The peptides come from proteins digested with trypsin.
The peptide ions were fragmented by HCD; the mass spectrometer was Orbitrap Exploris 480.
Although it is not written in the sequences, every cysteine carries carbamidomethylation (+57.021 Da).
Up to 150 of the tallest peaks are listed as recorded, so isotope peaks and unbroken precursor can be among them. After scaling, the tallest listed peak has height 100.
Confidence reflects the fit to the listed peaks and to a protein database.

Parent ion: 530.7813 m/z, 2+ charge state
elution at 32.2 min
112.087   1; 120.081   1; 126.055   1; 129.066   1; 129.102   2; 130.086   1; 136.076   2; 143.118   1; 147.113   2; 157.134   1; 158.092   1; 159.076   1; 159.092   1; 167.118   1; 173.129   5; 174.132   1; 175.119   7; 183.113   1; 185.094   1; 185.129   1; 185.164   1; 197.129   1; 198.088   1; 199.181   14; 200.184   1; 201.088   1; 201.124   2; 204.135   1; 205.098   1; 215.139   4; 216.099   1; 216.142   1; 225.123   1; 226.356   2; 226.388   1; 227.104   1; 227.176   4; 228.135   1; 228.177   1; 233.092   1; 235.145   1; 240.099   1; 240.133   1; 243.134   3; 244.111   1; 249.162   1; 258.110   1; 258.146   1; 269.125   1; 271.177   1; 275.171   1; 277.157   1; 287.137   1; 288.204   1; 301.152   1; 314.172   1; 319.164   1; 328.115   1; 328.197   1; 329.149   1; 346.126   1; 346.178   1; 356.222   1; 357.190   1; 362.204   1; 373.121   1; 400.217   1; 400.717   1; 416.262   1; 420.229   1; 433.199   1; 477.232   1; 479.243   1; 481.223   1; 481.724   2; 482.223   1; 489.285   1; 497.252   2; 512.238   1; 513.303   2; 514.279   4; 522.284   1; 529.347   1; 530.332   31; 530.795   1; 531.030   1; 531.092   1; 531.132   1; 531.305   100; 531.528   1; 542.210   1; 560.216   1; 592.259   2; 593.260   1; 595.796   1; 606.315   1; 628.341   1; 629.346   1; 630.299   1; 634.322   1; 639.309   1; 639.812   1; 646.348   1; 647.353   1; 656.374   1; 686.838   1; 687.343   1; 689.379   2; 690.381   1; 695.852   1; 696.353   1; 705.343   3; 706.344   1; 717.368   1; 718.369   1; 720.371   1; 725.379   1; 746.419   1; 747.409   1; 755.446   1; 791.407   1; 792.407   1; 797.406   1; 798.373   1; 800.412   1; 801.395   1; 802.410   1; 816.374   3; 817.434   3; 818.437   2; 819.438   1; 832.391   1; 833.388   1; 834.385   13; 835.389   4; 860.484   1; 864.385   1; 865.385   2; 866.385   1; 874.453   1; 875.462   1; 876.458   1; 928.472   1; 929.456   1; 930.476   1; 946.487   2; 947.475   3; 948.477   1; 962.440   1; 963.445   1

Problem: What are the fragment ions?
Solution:
147.113 → y1 +K
275.171 → y2 +Q
362.204 → y3 +S
477.232 → y4 +D
592.259 → y5 +D
705.343 → y6 +L
834.385 → y7 +E
947.475 → y8 +I
227.176 → b2 +LI
356.222 → b3 +E
129.102 → y1-H2O
130.086 → y1-NH3
258.146 → y2-NH3
816.374 → y7-H2O
929.456 → y8-H2O
199.181 → a2
200.184 → a2 isotope
228.177 → b2 isotope
593.260 → y5 isotope
706.344 → y6 isotope
835.389 → y7 isotope
948.477 → y8 isotope

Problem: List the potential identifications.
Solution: {"LIELDDSQK": "confident"}

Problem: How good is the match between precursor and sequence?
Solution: The error is +3.1 ppm, given a calculated m/z of 530.7797.

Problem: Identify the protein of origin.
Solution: DENN domain-containing protein 4C (DENND4C, Q5VZ89), residues 674 to 682.

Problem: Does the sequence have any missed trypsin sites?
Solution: None present.

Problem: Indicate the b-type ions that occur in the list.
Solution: b2 and b3.